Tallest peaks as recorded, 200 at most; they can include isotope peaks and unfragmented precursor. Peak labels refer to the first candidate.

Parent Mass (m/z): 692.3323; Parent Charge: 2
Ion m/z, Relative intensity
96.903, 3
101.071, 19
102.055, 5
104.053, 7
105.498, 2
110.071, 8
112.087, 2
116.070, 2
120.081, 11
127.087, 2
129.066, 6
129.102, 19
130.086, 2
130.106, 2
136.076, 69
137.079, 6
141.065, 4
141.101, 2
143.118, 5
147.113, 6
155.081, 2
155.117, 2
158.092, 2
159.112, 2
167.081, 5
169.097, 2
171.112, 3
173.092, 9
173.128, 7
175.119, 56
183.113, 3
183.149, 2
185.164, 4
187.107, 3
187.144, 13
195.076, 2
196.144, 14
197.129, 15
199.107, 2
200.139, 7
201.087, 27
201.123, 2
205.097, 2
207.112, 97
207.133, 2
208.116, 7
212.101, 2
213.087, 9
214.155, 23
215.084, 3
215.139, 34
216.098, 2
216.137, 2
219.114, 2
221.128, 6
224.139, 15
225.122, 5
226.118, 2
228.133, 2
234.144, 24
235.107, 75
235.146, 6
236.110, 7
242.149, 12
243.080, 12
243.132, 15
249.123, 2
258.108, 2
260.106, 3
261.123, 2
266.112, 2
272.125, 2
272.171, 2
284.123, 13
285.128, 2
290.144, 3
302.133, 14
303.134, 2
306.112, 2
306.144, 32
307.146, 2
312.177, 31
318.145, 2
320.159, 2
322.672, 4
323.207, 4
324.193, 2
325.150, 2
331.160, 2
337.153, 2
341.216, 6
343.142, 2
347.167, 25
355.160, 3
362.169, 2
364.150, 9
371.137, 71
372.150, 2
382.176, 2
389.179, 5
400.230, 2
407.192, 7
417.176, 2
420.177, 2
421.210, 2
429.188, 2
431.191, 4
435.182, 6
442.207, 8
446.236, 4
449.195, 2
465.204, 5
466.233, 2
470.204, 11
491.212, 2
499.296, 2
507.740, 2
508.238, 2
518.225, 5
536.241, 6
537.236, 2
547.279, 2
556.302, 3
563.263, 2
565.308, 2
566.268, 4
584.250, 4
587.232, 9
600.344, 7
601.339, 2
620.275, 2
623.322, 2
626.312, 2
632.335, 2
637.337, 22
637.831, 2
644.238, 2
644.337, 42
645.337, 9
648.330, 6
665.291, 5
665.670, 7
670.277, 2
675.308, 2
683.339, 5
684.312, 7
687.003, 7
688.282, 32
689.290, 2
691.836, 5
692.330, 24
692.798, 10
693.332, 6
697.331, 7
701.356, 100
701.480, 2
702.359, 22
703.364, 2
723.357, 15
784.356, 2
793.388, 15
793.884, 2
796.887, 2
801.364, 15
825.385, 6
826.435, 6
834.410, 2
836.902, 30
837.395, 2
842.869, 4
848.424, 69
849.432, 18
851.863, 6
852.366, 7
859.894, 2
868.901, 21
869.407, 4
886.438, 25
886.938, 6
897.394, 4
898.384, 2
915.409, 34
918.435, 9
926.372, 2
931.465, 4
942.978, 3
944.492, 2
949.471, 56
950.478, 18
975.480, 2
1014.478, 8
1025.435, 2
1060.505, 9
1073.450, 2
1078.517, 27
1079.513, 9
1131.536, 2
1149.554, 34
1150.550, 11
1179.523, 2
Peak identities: y1 +R at 175.119, y2 +D at 290.144, y3 +G at 347.167, y4 +V at 446.236, y5 +T at 547.279, y6 +P at 644.337, y6++ at 322.672, y7 +G at 701.356, y8 +F at 848.424, y9 +T at 949.471, y10 +E at 1078.517, y11 +A at 1149.554, b2 +AY at 235.107, b3 +A at 306.144, b4 +E at 435.182, y1-NH3 at 158.092, y7-H2O at 683.339, y9-H2O at 931.465, y9-H2O++ at 466.233, y10-H2O at 1060.505, y11-H2O at 1131.536, y11-H2O++ at 566.268, b4-H2O at 417.176, b5-H2O at 518.225, b6-H2O at 665.291, a2 at 207.112, a4 at 407.192, parent++ at 692.330, internal-GP-CO at 127.087, internal-GP at 155.081, internal-PT-CO at 171.112, internal-AE-CO at 173.092, internal-TV-CO at 173.128, internal-TV-H2O at 183.113, internal-PT at 199.107, internal-AE at 201.087, internal-TV at 201.123, internal-FG at 205.097, internal-TF-CO at 221.128, internal-TF at 249.123, internal-VGD at 272.125, internal-AET-H2O at 284.123, internal-AET at 302.133, internal-YAE at 364.150, imm E at 102.055, imm R-NH3 at 112.087, imm F at 120.081, imm Y at 136.076, imm Y iso1 at 137.079, a2 iso1 at 208.116, b2 iso1 at 236.110, internal-AET-H2O iso1 at 285.128, internal-AET iso1 at 303.134, b3 iso1 at 307.146, y6 iso1 at 645.337, y7 iso1 at 702.359, y7 iso2 at 703.364, y8 iso1 at 849.432, y9 iso1 at 950.478, y10 iso1 at 1079.513, y11 iso1 at 1150.550
Peptide candidates:
#1 AYAETFGPTVGDR | firm
Modifications: none | Elemental formula: C61H90N16O21 | Share of listed intensity explained: 52% | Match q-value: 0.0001 | Measured neutral mass: 1382.650 Da

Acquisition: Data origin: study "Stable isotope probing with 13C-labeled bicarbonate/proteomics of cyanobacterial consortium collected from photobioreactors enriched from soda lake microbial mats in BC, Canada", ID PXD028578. The sample: organism: cyanobacterial consortium (Candidatus Phormidium alkaliphilum with heterotrophic bacteria); material: cell pellet; treatment: 13C-bicarbonate (2% 13C); setting: stirred photobioreactor, 16:8 h light:dark. Digestion was done with trypsin. MS instrument: Q Exactive | fragmentation: HCD.